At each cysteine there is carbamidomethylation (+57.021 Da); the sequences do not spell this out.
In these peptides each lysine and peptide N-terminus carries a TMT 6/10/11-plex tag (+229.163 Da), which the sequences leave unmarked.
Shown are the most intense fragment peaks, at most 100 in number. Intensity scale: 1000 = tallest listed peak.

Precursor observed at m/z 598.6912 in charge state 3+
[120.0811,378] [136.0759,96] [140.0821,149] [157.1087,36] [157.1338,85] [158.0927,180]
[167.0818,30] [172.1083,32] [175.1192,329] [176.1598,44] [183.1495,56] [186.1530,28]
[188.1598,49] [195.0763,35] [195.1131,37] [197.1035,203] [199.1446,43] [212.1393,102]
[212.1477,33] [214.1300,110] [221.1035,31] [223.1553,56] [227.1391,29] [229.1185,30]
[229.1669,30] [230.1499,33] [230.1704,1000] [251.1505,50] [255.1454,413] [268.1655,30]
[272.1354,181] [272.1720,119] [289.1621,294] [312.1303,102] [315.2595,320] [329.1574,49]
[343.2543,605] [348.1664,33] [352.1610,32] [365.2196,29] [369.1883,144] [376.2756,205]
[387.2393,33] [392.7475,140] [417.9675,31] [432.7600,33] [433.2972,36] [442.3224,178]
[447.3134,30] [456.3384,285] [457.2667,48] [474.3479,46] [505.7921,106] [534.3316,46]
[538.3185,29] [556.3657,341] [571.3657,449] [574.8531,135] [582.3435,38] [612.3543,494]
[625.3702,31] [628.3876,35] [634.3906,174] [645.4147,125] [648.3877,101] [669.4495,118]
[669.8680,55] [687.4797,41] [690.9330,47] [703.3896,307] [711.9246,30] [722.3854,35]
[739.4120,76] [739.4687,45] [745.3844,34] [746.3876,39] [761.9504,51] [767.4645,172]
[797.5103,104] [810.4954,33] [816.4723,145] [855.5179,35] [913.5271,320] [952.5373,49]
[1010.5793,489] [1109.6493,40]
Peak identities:
* 120.0811 = imm F
* 157.1087 = y1-H2O
* 158.0927 = y1-NH3
* 175.1192 = y1
* 195.1131 = internal-PP
* 214.1300 = internal-GR
* 229.1185 = internal-LN[Deamidated]
* 230.1704 = whole tag
* 255.1454 = y2-NH3
* 268.1655 = internal-PLG
* 272.1720 = y2
* 315.2595 = a1
* 329.1574 = internal-N[Deamidated]GR
* 343.2543 = b1
* 365.2196 = internal-PPLG
* 369.1883 = y3-NH3
* 392.7475 = b5^2
* 432.7600 = b6-NH3^2
* 456.3384 = b2
* 457.2667 = y8^2
* 505.7921 = y9^2
* 571.3657 = b3
* 574.8531 = b9^2
* 612.3543 = y11^2
* 625.3702 = internal-PPLGFL
* 628.3876 = b4
* 648.3877 = b10^2
* 669.8680 = y12^2
* 703.3896 = y6
* 761.9504 = b12^2
* 767.4645 = b5-NH3
* 816.4723 = y7
* 913.5271 = y8
* 1010.5793 = y9
Ranking:
1. ILN[Deamidated]GRPPLGFLNPR	0.99
Modified residues: deamidation on N3 | Molecular formula: C80[13C]4H137N22[15N]O20 | Mass error: +0.2 ppm | Bond coverage: 12 of 13 | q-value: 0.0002 | Observed mass: 1793.052 Da

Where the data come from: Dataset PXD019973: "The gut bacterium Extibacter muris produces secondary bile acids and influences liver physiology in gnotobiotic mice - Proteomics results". The origin of the sample is Mus musculus. The sample: material: liver. The protease used was trypsin. Analysis was carried out on Q Exactive HF.